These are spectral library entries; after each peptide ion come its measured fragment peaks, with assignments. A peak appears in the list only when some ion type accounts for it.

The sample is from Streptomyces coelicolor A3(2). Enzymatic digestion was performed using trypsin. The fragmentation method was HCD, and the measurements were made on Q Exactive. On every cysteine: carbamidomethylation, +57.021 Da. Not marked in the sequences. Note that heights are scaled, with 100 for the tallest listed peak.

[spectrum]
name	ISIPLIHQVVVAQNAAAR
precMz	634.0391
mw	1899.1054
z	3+
mass,Intensity,Ion
1126.618,57,y11
998.566,79,y10
899.496,64,y9
800.425,74,y8
793.951,16,y15++
701.357,77,y7
688.407,33,int. PLIHQV
589.341,17,int. PLIHQ
502.268,30,y5
461.283,17,int. PLIH
324.225,15,int. IPL
296.195,28,b3-H2O
266.123,31,int. HQ
211.143,68,int. IP
201.122,54,b2
200.101,48,int. AQ
183.148,70,int. IP-CO
183.112,27,b2-H2O
175.117,76,y1
173.128,71,a2
171.112,14,int. VA
158.092,14,y1-NH3
110.071,100,Imm-H
101.071,66,Imm-Q
Estimated confidence: near certain

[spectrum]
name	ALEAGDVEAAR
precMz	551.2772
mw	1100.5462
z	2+
mass,Intensity,Ion
917.425,33,y9
899.415,8,y9-H2O
788.381,45,y8
717.346,40,y7
660.324,8,y6
545.299,45,y5
446.233,27,y4
317.191,24,y3
300.161,7,y3-NH3
272.121,8,int. GDV
201.086,7,int. EA
185.127,46,b2
183.075,13,int. EA-H2O
175.118,41,y1
173.091,10,int. EA-CO
158.091,13,y1-NH3
157.132,100,a2
102.055,14,Imm-E
Estimated confidence: near certain

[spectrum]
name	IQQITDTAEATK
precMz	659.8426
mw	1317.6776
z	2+
mass,Intensity,Ion
1077.528,25,y10
1060.507,36,y10-NH3
949.480,37,y9
836.393,84,y8
735.347,33,y7
620.319,32,y6
594.294,13,y11-H2O++
519.273,26,y5
370.205,33,b3
353.179,25,b3-NH3
319.196,44,y3
257.121,25,int. QQ
248.159,13,y2
242.148,100,b2
225.120,40,b2-NH3
217.080,11,int. TD
214.153,24,a2
201.086,12,int. AE
173.091,20,int. TA
147.112,43,y1
130.085,22,y1-NH3
129.101,81,y1-H2O
102.055,10,Imm-E
101.071,29,Imm-Q
Estimated confidence: near certain